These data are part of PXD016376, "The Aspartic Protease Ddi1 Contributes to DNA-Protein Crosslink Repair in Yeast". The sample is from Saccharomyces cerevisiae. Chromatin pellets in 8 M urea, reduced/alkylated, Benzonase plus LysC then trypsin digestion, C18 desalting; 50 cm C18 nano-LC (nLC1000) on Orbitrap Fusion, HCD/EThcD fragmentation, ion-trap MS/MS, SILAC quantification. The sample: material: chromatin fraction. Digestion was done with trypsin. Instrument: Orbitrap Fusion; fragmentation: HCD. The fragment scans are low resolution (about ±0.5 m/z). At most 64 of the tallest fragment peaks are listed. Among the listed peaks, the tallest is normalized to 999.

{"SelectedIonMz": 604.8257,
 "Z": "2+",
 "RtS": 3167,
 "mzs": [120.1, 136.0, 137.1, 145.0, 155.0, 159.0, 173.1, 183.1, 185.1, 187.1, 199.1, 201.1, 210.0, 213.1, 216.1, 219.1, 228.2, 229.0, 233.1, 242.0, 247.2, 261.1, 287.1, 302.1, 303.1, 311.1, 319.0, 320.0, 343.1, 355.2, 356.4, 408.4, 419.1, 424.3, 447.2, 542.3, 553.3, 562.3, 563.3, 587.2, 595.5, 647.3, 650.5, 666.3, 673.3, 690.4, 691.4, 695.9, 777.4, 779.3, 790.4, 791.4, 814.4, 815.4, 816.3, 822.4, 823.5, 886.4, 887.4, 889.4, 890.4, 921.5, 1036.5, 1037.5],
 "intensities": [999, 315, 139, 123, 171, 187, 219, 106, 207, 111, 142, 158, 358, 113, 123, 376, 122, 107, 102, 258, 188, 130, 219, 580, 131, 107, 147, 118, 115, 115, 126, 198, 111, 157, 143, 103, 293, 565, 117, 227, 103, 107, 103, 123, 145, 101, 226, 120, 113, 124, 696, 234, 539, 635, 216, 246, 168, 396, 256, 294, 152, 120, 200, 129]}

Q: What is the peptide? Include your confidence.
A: ATFVVEPYFK(+8.01)
Confidence: secure, 99%

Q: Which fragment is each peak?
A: 120.1 = imm(F) | 136.0 = imm(Y) | 145.0 = a2 | 155.0 = b2-H2O or y1 | 173.1 = b2 | 302.1 = y2 | 419.1 = b4 | 562.3 = y4 | 563.3 = y4 13C | 647.3 = b6 | 673.3 = y5-H2O | 691.4 = y5 | 790.4 = y6 | 791.4 = y6 13C | 889.4 = y7 or b8-H2O | 1036.5 = y8 or b9-H2O